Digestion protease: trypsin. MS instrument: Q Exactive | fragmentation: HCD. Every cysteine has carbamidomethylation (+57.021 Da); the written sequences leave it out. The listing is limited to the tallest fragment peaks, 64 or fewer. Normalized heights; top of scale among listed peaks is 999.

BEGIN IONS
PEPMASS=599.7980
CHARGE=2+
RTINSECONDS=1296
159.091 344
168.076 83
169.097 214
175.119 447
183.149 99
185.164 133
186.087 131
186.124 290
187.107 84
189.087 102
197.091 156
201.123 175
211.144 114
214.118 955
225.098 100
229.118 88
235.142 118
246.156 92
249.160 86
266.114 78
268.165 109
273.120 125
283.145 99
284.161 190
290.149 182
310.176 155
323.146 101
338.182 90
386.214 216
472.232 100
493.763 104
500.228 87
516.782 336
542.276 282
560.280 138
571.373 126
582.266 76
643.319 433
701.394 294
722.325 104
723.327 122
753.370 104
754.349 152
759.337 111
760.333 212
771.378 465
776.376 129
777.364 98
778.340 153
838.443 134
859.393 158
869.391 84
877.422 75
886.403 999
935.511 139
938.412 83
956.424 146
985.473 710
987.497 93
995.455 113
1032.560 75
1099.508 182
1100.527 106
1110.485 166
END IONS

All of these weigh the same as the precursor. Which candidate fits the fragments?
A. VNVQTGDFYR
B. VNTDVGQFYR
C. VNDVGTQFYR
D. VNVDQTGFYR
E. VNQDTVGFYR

Choice D, VNVDQTGFYR. Matched b and y ion counts: 6 for A, 5 for B, 6 for C, 9 for D and 6 for E.

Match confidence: 99%
Explained peaks:
886.40 y7
214.12 b2
985.47 y8
771.38 y6
175.12 y1
643.32 y5
186.12 a2
542.28 y4
1099.51 y9
197.09 b2-NH3
754.35 y6-NH3
753.37 y6-H2O
338.18 y2